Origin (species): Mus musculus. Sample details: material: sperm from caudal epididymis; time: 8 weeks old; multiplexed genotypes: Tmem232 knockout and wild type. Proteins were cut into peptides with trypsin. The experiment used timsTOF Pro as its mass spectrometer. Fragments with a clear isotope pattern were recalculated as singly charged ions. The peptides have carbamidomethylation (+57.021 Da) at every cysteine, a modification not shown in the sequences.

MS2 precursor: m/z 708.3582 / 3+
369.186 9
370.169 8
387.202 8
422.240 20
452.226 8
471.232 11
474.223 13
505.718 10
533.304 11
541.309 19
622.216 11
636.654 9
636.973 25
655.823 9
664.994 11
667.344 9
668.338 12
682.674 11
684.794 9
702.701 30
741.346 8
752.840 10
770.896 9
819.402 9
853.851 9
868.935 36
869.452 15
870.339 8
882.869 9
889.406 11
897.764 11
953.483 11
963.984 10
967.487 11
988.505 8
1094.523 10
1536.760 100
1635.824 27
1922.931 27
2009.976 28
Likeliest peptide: LSWTVPEGHFDSFVVQFK, probable
Modifications: none
Mass error: +0.2 ppm
Matched intensity: 43%
Bonds covered: 7 of 17
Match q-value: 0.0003
Observed mass: 2122.053 Da
Annotation:
369.186	b3-H2O+
387.202	b3+
422.240	y3+
655.823	y11++
868.935	y15++
1536.760	y13+
1635.824	y14+
1922.931	y16+
2009.976	y17+